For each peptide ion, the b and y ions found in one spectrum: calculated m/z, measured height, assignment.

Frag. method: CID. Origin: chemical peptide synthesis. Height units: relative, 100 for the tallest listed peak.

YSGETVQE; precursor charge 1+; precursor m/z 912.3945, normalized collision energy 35
276.119   6 = y2
375.187   7 = y3
437.167   15 = b4
476.235   12 = y4
538.214   12 = b5
637.283   100 = b6
662.299   12 = y6
749.331   3 = y7
765.341   74 = b7

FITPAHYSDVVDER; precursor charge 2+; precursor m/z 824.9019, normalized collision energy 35
261.160   2 = b2
304.162   30 = y2
362.207   3 = b3
419.188   3 = y3
518.257   3 = y4
530.297   2 = b5
560.257   21 = y9++
595.775   6 = y10++
617.325   25 = y5
644.302   100 = y11++
667.356   6 = b6
673.325   3 = b12++
694.826   61 = y12++
732.352   3 = y6
751.368   2 = y13++
819.384   5 = y7
917.452   2 = b8
982.448   29 = y8
1032.479   13 = b9
1119.506   17 = y9
1131.547   2 = b10
1190.544   5 = y10
1230.615   5 = b11
1287.596   29 = y11
1345.642   30 = b12
1388.644   5 = y12
1474.685   2 = b13

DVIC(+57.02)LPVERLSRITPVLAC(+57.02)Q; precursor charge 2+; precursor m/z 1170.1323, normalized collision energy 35
488.217   2 = b4
491.228   1 = y4
601.301   2 = b5
687.349   4 = y6
707.403   11 = y12++
719.895   3 = b12++
788.397   4 = y7
821.459   2 = y14++
826.961   3 = b14++
869.985   9 = y15++
925.022   6 = b16++
926.465   7 = b8
981.564   9 = b17++
1006.543   2 = y17++
1017.082   10 = b18++
1057.582   3 = y9
1063.085   2 = y18++
1082.566   6 = b9
1097.098   23 = b19++
1112.619   100 = y19++
1144.614   3 = y10
1195.650   2 = b10
1257.698   7 = y11
1282.682   3 = b11
1413.799   5 = y12
1438.783   2 = b12
1551.868   1 = b13
1738.963   2 = y15

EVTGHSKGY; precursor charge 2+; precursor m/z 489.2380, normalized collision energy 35
182.081   18 = y1
229.118   18 = b2
239.103   27 = y2
296.148   9 = y5++
324.659   9 = y6++
367.198   18 = y3
375.182   100 = y7++
398.701   27 = b8++
424.717   18 = y8++
454.230   64 = y4
524.246   9 = b5
591.289   18 = y5
611.278   55 = b6
648.310   27 = y6
739.373   27 = b7
749.358   91 = y7

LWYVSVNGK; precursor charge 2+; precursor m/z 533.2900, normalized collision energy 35
300.171   40 = b2
318.177   2 = y3
417.246   4 = y4
463.234   13 = b3
476.748   2 = y8++
504.278   16 = y5
562.302   9 = b4
603.346   20 = y6
649.334   2 = b5
766.409   100 = y7
952.489   2 = y8

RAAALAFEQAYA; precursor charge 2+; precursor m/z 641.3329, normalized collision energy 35
228.146   1 = b2
253.118   10 = y2
299.183   1 = b3
324.155   3 = y3
370.220   2 = b4
452.214   4 = y4
479.759   6 = b9++
483.304   9 = b5
515.277   27 = b10++
554.341   12 = b6
581.257   7 = y5
596.809   100 = b11++
701.409   14 = b7
728.325   9 = y6
799.362   5 = y7
830.452   7 = b8
912.446   2 = y8
958.510   9 = b9
1029.548   35 = b10
1054.520   1 = y10

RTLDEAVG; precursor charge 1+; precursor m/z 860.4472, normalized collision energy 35
371.240   5 = b3
486.267   100 = b4
615.310   23 = b5
686.347   8 = b6
785.415   19 = b7